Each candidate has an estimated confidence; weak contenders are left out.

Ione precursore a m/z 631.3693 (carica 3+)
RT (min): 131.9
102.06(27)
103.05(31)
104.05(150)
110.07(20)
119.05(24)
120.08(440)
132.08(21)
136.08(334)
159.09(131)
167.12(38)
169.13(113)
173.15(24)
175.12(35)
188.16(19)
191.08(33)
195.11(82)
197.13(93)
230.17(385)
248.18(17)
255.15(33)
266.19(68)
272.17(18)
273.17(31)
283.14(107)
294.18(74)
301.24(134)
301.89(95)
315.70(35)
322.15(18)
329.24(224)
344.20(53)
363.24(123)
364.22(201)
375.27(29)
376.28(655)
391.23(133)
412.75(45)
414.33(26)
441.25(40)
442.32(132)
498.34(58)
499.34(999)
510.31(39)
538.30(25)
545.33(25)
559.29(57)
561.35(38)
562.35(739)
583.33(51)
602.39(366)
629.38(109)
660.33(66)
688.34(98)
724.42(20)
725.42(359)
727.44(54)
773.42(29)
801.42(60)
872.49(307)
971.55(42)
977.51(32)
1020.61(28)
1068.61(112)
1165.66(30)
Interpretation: (tmt)-VIGMPPPVFYWK(tmt)
Match confidence: 99%
PTMs: a TMT 6/10/11-plex tag on the N-terminus and a TMT 6/10/11-plex tag on K12
Chemical formula: C89[13C]8H144N16[15N]2O18S
Matched intensity: 75%
Cleavages seen: 10 of 11
Protein: Myopalladin (Mypn, Q5DTJ9)
Location: 1190-1201
Organism: Mus musculus
Measured neutral mass: 1891.086 Da
Residues whose order the peaks leave open: M4-P5
Assigned peaks: 104.05 [imm. M], 120.08 [imm. F], 136.08 [imm. Y], 159.09 [imm. W], 167.12 [PP-CO internal], 169.13 [PV-CO internal], 195.11 [PP internal], 197.13 [PV internal], 230.17 [cleaved tag], 273.17 [y2-NH3++], 294.18 [PPV internal], 301.24 [a1], 329.24 [b1], 344.20 [PVF internal], 376.28 [y1], 391.23 [PPPV internal], 414.33 [a2], 441.25 [PPVF internal], 442.32 [b2], 499.34 [b3], 538.30 [PPPVF internal], 545.33 [y2-NH3], 562.35 [y2], 583.33 [y7++], 725.42 [y3], 727.44 [b5], 872.49 [y4], 971.55 [y5], 1020.61 [b8], 1068.61 [y6], 1165.66 [y7]
Another precursor seems to contribute: (tmt)-VDDEILGFISEATPR (3+), giving 175.12 [y1], 272.17 [y2], 559.29 [b3], 660.33 [y6], 688.34 [b4], 773.42 [y7], 801.42 [b5], 977.51 [y9]

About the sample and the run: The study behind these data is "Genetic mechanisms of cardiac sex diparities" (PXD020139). Organism of origin: Mus musculus. Conditions of this sample: material: heart; mixed conditions: sexes and strains or genotypes in one TMT set; fraction: 3. The peptides come from proteins digested with trypsin. Spectra were acquired by HCD fragmentation; the instrument was Q Exactive HF.